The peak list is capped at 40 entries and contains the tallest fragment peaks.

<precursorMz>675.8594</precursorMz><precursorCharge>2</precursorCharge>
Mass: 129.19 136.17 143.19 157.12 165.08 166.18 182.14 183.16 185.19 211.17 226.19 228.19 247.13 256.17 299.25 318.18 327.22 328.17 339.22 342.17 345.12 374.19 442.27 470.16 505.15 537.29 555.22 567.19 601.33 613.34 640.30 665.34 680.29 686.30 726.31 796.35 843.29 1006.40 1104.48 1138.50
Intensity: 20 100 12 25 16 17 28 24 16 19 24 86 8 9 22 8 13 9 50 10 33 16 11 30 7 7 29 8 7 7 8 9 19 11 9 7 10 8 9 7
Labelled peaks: a(2)+ at 129.19, imm. Y at 136.17, b(2)+ at 157.12, y(1)-NH3+ at 165.08, y(1)+ at 182.14, b(3)+ at 228.19, a(4)+ at 299.25, b(4)+ at 327.22, y(2)+ at 345.12, y(4)-H2O+ at 537.29, y(4)+ at 555.22, b(7)+ at 665.34, y(5)+ at 686.30, b(8)+ at 796.35
What it could be: {"GVAVPQIMPLYY": "99%"}
Formula: C65H99N13O16S
Monoisotopic mass: 1349.7053 Da
Precursor mass error: -0.8 ppm

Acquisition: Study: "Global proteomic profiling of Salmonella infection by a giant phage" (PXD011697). The sample material stems from Salmonella phage SPN3US. Recorded for this sample: material: cells; medium: M9CA medium with glucose. Digestion of the proteins employed trypsin. Acquisition instrument: Orbitrap Fusion Lumos. Expect fragment mass errors of up to 0.5 m/z.